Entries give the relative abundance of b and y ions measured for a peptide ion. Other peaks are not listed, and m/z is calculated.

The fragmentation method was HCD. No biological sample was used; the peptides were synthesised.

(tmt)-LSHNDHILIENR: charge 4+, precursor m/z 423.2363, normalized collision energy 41
175.1190 69 y1
284.1762 25 b3^2+
289.1619 62 y2
341.1977 27 b4^2+
343.2543 48 b1
398.7112 82 b5^2+
418.2045 46 y3
430.2863 52 b2
467.2406 37 b6^2+
531.2885 63 y4
567.3452 31 b3
644.3726 40 y5
681.3881 25 b4
757.4567 6 y6
796.4151 100 b5
933.4740 3 b6

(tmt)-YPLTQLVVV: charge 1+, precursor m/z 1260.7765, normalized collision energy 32
393.2336 100 b1
490.2863 15 b2
603.3704 37 b3
704.4180 41 b4
832.4766 86 b5
868.5502 8 y8
945.5607 98 b6
1044.6292 81 b7
1143.6975 33 b8

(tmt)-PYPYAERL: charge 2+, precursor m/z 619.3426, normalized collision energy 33
132.1019 12 y1
288.2030 67 y2
490.2863 100 b2
553.7952 55 b7^2+
587.3391 23 b3
748.3988 68 y6
750.4024 64 b4
821.4395 59 b5
911.4622 20 y7
950.4821 61 b6

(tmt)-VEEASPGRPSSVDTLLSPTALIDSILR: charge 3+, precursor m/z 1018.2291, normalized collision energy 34
175.1190 31 y1
288.2030 3 y2
329.2386 22 b1
401.2871 2 y3
458.2812 16 b2
488.3191 95 y4
528.2878 24 b8^2+
549.8295 2 y10^2+
587.3238 20 b3
593.3455 2 y11^2+
603.3461 9 y5
620.3302 3 b10^2+
658.3609 14 b4
663.8462 3 b11^2+
713.3804 4 b12^2+
716.4301 6 y6
745.3929 34 b5
770.8939 100 b13^2+
821.4177 18 b14^2+
829.5142 8 y7
842.4457 2 b6
877.9597 28 b15^2+
899.4672 5 b7
900.5513 8 y8
934.5018 34 b16^2+
978.0178 29 b17^2+
1001.5990 9 y9
1055.5682 5 b8
1077.0680 7 b19^2+
1098.6517 44 y10
1112.5865 13 b20^2+
1154.6472 8 y22^2+
1169.1285 9 b21^2+
1185.6837 35 y11
1198.1632 3 y23^2+
1225.6707 3 b22^2+
1233.6818 11 y24^2+
1283.1841 12 b23^2+
1298.2030 8 y25^2+
1298.7678 30 y12
1326.6851 2 b11
1362.7244 13 y26^2+
1411.8519 7 y13
1439.7842 8 b26^2+
1512.8995 44 y14
1540.7805 5 b13
1627.9265 6 y15
1726.9949 5 y16
1867.9962 3 b16
1955.0283 3 b17
1998.1117 7 y19

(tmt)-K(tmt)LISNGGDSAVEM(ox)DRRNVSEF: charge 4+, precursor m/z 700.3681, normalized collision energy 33
166.0863 18 y1
294.2177 8 b1^2+
295.1288 19 y2
350.7597 30 b2^2+
382.1609 3 y3
407.3018 57 b3^2+
450.8178 11 b4^2+
454.2408 100 y7^2+
507.8392 12 b5^2+
511.7543 6 y8^2+
536.3500 6 b6^2+
585.2720 12 y9^2+
587.4281 6 b1
622.3741 46 b8^2+
665.8902 17 b9^2+
701.4088 40 b10^2+
750.9429 17 b11^2+
778.3621 14 y13^2+
815.4642 11 b12^2+
946.4954 15 b14^2+
993.4345 11 y18^2+
1049.9766 5 y19^2+

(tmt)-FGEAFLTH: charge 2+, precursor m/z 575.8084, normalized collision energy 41
156.0768 100 y1
257.1244 21 y2
370.2085 1 y3
377.2386 7 b1
434.2601 5 b2
563.3027 33 b3
634.3398 49 b4
781.4082 31 b5
894.4922 5 b6

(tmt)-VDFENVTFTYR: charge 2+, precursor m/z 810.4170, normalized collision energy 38
175.1190 68 y1
329.2386 43 b1
338.1823 14 y2
439.2299 8 y3
444.2656 100 b2
586.2984 12 y4
591.3340 25 b3
687.3461 13 y5
720.3766 32 b4
786.4145 11 y6
834.4195 70 b5
900.4574 30 y7
933.4879 28 b6
1029.5000 13 y8
1034.5356 16 b7
1176.5684 62 y9
1291.5953 31 y10
1445.7150 9 b10

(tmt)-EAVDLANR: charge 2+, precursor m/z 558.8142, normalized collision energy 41
175.1190 36 y1
289.1619 4 y2
359.2128 23 b1
360.1990 6 y3
430.2499 22 b2
473.2831 75 y4
529.3184 14 b3
588.3100 5 y5
644.3453 100 b4
687.3784 5 y6
757.4293 24 b5
758.4155 20 y7
828.4664 10 b6

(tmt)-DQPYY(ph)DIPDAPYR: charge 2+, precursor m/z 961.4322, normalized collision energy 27
175.1190 7 y1
345.1971 35 b1
435.2350 12 y3
473.2557 36 b2
506.2722 100 y4
621.2991 2 y5
718.3519 23 y6
831.4359 42 y7
946.4629 2 y8
976.4015 2 b5
1091.4285 33 b6
1204.5125 16 b7
1416.5922 31 b9
1449.6086 12 y11
1487.6293 7 b10

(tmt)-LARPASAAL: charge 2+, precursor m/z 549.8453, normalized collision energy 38
132.1019 68 y1
203.1390 80 y2
343.2543 50 b1
369.7448 23 b5^2+
413.2608 53 b6^2+
414.2914 27 b2
448.7794 73 b7^2+
484.2979 100 b8^2+
529.2980 37 y6
570.3925 18 b3
685.3992 12 y7
756.4363 60 y8
825.5144 10 b6
896.5515 20 b7
967.5886 15 b8

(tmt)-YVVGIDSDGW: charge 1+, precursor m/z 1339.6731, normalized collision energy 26
393.2336 21 b1
492.3019 37 b2
591.3704 60 b3
648.3918 26 b4
749.3101 7 y7
761.4759 44 b5
876.5028 80 b6
947.4469 5 y9
963.5349 16 b7
1078.5618 100 b8
1135.5833 27 b9